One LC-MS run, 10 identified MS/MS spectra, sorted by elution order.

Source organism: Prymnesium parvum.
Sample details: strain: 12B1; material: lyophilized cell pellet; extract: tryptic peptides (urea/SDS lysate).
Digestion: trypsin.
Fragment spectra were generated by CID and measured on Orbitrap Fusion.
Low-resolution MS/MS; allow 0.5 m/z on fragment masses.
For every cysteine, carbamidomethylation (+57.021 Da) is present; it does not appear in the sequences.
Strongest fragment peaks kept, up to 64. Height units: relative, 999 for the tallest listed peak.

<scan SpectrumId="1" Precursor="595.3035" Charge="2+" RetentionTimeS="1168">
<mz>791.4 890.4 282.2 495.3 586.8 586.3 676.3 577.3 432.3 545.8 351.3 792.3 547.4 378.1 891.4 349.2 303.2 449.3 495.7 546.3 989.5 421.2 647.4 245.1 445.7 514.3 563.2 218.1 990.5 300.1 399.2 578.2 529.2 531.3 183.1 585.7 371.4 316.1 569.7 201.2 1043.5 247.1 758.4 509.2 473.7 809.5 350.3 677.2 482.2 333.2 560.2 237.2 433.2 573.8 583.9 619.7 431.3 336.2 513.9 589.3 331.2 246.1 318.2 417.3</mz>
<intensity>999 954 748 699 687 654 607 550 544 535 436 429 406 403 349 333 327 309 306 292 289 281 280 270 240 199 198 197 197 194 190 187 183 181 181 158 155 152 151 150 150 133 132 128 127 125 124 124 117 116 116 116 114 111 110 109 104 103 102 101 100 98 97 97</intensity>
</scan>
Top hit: VTVVDEDERK
Estimated probability: 0.99
Modified residues: none
From protein: UDP-glucose 6-dehydrogenase (AB1Y20_010928, A0AB34IPW3)
Peak assignments: 183.1 b2-H2O; 201.2 b2; 282.2 b3-H2O; 300.1 b3; 303.2 y2; 371.4 a4; 399.2 b4; 432.3 y3; 433.2 y3 M+1; 495.3 y8++; 514.3 b5; 545.8 y9++; 547.4 y4; 586.3 precursor-H2O++; 676.3 y5; 677.2 y5 M+1; 758.4 b7; 791.4 y6; 792.3 y6 M+1; 890.4 y7; 891.4 y7 M+1; 989.5 y8; 990.5 y8 M+1; 1043.5 b9

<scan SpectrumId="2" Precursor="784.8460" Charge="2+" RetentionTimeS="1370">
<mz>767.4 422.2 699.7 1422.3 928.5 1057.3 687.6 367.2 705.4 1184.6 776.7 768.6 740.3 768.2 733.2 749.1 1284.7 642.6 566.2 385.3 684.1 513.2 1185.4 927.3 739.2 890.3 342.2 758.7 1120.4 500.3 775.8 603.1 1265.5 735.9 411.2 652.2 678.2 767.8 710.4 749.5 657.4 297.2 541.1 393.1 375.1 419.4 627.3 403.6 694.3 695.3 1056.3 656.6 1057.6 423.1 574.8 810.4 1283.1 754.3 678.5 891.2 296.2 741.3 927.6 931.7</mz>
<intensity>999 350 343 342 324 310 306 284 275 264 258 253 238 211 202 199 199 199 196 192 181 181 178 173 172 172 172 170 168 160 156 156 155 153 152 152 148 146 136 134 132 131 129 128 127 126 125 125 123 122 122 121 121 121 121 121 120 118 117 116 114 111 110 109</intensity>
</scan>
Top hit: VADVQETM[+15.9949]QEM[+15.9949]QK
Estimated probability: 0.99
Modified residues: oxidation on M8 and oxidation on M11
From protein: Charged multivesicular body protein 3 (AB1Y20_006255, A0AB34J2R1)
Peak assignments: 367.2 b4-H2O; 385.3 b4; 422.2 y3; 423.1 y3 M+1; 513.2 b5; 642.6 y10++ or b6; 699.7 y11++; 775.8 precursor-H2O++; 890.3 b8; 891.2 b8 M+1; 927.3 y7; 1056.3 y8; 1184.6 y9; 1185.4 y9 M+1

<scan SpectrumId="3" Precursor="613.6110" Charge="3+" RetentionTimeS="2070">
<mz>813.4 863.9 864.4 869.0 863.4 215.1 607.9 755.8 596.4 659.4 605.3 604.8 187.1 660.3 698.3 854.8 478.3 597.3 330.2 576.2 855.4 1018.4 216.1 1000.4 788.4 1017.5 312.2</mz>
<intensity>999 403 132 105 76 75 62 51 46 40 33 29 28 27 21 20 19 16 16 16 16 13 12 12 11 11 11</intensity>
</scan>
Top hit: ITDDNEAEEYPDATKK
Estimated probability: 0.90
Modified residues: none
From protein: Uncharacterized protein (AB1Y20_006577, A0AB34IY60)
Peak assignments: 187.1 a2; 215.1 b2; 607.9 precursor-H2O+++; 659.4 y6; 698.3 y12++; 755.8 y13++; 863.4 y15++; 1017.5 b9

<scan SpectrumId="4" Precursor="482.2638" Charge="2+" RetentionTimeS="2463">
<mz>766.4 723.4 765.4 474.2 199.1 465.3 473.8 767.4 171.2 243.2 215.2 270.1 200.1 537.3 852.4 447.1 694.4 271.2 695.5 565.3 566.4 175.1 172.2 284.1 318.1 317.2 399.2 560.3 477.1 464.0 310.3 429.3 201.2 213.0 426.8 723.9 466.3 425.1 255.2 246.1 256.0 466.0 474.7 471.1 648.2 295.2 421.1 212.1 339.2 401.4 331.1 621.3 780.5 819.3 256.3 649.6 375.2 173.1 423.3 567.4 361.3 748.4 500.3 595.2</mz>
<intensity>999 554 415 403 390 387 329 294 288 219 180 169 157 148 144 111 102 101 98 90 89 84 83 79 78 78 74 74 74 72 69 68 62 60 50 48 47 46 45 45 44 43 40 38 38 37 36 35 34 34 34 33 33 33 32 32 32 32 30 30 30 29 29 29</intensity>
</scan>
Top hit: VVAETFAAR
Estimated probability: 0.99
Modified residues: none
From protein: Uncharacterized protein (AB1Y20_017885, A0AB34JN32)
Peak assignments: 171.2 a2; 175.1 y1; 199.1 b2; 246.1 y2; 270.1 b3; 317.2 y3; 399.2 b4; 474.2 precursor-NH3++; 500.3 b5; 565.3 y5; 694.4 y6; 748.4 y7-NH3; 765.4 y7

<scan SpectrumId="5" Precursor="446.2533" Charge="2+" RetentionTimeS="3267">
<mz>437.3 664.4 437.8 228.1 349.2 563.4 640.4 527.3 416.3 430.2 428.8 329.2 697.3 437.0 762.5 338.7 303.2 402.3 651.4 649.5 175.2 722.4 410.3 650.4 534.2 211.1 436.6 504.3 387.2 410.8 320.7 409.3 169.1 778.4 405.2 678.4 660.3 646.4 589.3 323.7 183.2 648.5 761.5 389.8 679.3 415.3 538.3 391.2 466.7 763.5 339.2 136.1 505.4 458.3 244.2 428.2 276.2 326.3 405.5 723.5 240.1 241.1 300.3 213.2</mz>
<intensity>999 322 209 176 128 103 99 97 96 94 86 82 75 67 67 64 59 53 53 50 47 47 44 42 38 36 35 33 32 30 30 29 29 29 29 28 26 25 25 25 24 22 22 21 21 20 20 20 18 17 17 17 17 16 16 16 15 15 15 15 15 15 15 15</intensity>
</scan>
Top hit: LNTFLQR
Estimated probability: 0.99
Modified residues: none
From protein: Glycylpeptide N-tetradecanoyltransferase (AB1Y20_011640, A0AB34IHR2)
Peak assignments: 175.2 y1; 211.1 b2-NH3; 228.1 b2; 303.2 y2; 329.2 b3; 389.8 y6++; 416.3 y3; 437.3 precursor-H2O++; 563.4 y4; 589.3 b5; 646.4 y5-H2O; 664.4 y5; 761.5 y6-NH3; 778.4 y6

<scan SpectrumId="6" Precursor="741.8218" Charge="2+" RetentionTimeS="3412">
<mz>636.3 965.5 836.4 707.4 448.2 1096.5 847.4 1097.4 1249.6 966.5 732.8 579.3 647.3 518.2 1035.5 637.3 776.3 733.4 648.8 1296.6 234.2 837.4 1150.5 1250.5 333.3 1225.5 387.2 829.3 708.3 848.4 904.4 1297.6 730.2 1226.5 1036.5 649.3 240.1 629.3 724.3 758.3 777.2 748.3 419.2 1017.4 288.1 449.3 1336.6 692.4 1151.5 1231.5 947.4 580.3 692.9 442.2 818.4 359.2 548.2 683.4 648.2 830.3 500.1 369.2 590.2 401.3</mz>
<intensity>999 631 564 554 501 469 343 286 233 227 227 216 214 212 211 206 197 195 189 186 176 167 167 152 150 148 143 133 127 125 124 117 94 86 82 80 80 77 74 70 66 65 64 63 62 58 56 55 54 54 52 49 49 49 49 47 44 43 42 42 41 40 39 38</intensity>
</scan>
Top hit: VSAEMEEAGMDVSK
Estimated probability: 0.99
Modified residues: none
From protein: Ammonium transporter (AB1Y20_005113, A0AB34J2F3)
Peak assignments: 234.2 y2; 240.1 b3-H2O; 333.3 y3; 359.2 a4; 369.2 b4-H2O; 387.2 b4; 448.2 y4; 449.3 y4 M+1; 500.1 b5-H2O; 518.2 b5; 579.3 y5; 580.3 y5 M+1; 629.3 b6-H2O; 636.3 y6; 637.3 y6 M+1; 647.3 b6; 648.2 b6 M+1; 648.8 y12++; 683.4 y13-H2O++; 692.4 y13++; 707.4 y7; 708.3 y7 M+1; 732.8 precursor-H2O++; 748.3 a7; 758.3 b7-H2O; 776.3 b7; 777.2 b7 M+1; 818.4 y8-H2O; 829.3 b8-H2O; 830.3 b8-H2O M+1; 836.4 y8; 837.4 y8 M+1; 847.4 b8; 848.4 b8 M+1; 904.4 b9; 947.4 y9-H2O; 965.5 y9; 966.5 y9 M+1; 1017.4 b10-H2O; 1035.5 b10; 1036.5 b10 M+1; 1096.5 y10; 1097.4 y10 M+1; 1150.5 b11; 1151.5 b11 M+1; 1225.5 y11; 1226.5 y11 M+1; 1231.5 b12-H2O; 1249.6 b12; 1250.5 b12 M+1; 1296.6 y12; 1297.6 y12 M+1; 1336.6 b13

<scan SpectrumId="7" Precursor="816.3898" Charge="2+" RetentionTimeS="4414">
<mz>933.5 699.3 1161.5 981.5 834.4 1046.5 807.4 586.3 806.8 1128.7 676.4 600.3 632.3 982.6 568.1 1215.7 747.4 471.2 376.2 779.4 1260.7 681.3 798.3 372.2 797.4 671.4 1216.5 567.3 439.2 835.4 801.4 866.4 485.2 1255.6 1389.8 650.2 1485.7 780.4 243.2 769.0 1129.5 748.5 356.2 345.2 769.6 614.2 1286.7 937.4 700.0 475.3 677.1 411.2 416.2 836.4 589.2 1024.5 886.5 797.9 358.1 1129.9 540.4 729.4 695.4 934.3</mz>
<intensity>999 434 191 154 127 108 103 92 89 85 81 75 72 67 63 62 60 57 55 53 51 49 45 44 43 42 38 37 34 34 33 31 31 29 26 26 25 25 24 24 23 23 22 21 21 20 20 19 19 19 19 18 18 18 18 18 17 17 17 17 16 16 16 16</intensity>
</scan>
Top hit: LEEVDIPTCEEVAK
Estimated probability: 0.98
Modified residues: only the fixed ones
From protein: NmrA-like domain-containing protein (AB1Y20_003022, A0AB34JDD6)
Peak assignments: 243.2 b2; 372.2 b3; 471.2 b4; 568.1 b5-H2O; 586.3 b5; 671.4 a6; 681.3 b6-H2O; 699.3 b6; 779.4 b7-NH3; 780.4 b7-NH3 M+1; 807.4 precursor-H2O++; 933.5 y8; 1046.5 y9; 1161.5 y10; 1260.7 y11; 1485.7 b13

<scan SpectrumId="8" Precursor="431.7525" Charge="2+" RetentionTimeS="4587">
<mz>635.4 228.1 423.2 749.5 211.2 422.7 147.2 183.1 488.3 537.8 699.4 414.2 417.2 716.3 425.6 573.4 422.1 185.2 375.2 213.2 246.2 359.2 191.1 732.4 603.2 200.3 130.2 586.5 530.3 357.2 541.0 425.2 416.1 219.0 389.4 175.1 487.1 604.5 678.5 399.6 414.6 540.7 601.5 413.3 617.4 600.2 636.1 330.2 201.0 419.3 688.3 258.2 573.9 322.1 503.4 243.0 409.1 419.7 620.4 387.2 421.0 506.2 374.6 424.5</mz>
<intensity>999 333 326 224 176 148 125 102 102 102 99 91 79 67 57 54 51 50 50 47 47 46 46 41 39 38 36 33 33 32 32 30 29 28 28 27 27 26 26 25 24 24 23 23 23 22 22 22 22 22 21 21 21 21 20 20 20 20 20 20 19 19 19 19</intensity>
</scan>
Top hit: LNFELVK
Estimated probability: 0.99
Modified residues: none
From protein: Beta-galactosidase (AB1Y20_000750, A0AB34K5P6)
Peak assignments: 147.2 y1; 211.2 b2-NH3; 228.1 b2; 246.2 y2; 357.2 b3-H2O; 359.2 y3; 375.2 b3; 422.7 precursor-H2O++; 488.3 y4; 635.4 y5; 699.4 b6-NH3; 716.3 b6; 749.5 y6

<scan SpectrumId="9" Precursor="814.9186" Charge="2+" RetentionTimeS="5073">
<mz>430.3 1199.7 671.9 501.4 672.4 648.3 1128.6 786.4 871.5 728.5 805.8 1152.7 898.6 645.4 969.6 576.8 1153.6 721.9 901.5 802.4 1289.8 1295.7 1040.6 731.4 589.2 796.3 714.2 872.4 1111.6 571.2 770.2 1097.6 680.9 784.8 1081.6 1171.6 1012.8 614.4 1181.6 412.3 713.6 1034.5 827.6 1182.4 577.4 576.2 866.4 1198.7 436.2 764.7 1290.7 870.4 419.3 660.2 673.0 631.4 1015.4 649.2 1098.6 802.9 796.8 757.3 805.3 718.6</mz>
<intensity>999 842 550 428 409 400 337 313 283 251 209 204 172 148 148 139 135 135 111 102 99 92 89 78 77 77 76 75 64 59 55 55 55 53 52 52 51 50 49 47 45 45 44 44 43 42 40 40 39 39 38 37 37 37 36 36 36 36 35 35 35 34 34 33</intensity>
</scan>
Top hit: DAFPSAAAAVNIAPTGR
Estimated probability: 0.99
Modified residues: none
From protein: arginine--tRNA ligase (AB1Y20_016477, A0AB34IFZ3)
Peak assignments: 412.3 y4-H2O; 430.3 y4; 501.4 y5; 571.2 b6-H2O; 589.2 b6; 614.4 y6; 648.3 y14++; 660.2 b7; 721.9 y15++; 728.5 y7; 731.4 b8; 802.4 b9; 805.8 precursor-H2O++; 827.6 y8; 898.6 y9; 901.5 b10; 969.6 y10; 1015.4 b11; 1040.6 y11; 1128.6 b12; 1198.7 y13; 1199.7 b13; 1295.7 y14

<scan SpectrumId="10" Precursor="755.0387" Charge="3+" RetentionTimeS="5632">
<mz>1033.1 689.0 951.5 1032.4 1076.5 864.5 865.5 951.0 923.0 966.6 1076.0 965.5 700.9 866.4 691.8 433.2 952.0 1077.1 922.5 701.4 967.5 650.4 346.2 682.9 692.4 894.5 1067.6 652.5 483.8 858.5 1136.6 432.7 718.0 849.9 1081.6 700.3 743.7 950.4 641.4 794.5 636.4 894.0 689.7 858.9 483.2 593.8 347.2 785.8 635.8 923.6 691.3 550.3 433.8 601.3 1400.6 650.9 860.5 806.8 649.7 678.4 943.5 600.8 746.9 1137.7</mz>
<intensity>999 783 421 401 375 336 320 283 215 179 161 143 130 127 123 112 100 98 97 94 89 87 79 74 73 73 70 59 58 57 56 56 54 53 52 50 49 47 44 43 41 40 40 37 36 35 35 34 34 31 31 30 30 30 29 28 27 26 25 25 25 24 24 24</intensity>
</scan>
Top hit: ISYGGAQQHWGITPDLSTFGK
Estimated probability: 0.90
Modified residues: none
From protein: glutamate-1-semialdehyde 2,1-aminomutase (AB1Y20_012004, A0AB34IPD1)
Peak assignments: 346.2 b3-H2O; 433.2 y8++; 483.2 y9++; 691.8 b13-NH3++ or b13-H2O++; 700.3 b13++; 864.5 y8; 951.0 y18++; 965.5 y9; 1032.4 y19++; 1076.0 y20++